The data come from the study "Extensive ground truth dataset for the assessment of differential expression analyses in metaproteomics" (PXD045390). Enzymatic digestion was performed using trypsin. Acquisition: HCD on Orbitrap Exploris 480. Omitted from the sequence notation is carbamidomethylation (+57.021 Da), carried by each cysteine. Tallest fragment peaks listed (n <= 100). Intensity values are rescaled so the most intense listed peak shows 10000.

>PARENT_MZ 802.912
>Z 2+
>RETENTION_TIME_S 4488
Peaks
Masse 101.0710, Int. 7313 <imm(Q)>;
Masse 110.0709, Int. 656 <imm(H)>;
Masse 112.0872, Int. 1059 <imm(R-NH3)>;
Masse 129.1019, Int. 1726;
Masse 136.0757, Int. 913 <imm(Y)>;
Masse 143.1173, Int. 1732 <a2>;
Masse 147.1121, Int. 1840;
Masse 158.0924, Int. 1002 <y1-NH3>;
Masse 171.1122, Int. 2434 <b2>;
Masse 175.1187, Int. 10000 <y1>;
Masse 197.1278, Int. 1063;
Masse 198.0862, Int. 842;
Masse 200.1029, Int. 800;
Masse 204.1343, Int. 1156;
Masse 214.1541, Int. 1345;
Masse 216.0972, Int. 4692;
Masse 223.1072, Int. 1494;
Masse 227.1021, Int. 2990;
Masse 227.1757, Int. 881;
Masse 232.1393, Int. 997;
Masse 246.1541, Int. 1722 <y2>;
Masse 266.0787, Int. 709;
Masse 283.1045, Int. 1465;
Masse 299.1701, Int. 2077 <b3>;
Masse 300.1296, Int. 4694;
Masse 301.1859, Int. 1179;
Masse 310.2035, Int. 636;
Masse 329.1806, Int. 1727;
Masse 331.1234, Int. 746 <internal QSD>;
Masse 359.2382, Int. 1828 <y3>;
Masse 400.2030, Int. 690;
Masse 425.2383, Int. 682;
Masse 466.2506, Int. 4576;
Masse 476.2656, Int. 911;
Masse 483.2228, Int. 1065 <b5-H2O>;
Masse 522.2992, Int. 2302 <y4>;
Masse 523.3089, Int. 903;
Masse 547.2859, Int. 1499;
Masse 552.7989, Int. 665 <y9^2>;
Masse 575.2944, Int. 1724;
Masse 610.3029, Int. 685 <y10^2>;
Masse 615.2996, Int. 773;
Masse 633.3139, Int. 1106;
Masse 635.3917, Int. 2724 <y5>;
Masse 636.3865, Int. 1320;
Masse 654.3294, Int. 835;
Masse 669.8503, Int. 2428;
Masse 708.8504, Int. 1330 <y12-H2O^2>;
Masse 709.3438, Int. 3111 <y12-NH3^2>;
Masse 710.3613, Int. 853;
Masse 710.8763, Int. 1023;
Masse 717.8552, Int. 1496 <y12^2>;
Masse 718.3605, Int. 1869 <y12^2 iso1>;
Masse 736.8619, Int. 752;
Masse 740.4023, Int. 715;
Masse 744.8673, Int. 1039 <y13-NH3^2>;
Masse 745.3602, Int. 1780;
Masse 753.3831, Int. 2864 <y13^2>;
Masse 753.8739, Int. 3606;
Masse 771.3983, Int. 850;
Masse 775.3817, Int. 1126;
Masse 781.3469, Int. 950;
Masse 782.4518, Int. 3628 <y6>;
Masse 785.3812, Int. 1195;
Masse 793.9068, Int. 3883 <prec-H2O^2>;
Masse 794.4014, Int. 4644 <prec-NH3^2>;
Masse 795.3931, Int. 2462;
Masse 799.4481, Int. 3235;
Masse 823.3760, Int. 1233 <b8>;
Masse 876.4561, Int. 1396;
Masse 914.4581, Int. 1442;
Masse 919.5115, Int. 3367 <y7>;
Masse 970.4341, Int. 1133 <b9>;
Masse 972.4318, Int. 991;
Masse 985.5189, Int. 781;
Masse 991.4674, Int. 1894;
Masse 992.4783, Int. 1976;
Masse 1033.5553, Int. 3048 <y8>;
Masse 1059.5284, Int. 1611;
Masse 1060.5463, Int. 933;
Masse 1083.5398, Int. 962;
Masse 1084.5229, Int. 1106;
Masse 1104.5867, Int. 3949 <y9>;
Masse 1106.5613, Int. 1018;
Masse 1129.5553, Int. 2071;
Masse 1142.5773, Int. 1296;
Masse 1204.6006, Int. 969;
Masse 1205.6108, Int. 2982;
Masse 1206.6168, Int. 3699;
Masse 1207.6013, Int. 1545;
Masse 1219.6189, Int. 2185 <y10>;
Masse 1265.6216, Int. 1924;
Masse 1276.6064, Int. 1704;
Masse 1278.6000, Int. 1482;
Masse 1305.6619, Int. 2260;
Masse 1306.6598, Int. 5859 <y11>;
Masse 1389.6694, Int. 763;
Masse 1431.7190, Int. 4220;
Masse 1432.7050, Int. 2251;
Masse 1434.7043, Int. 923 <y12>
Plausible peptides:
1) VAQSDANHFLYLAR: 0.99
Monoisotopic mass: 1603.8107 Da; Observed mass: 1603.809 Da; Residues whose order the peaks leave open: none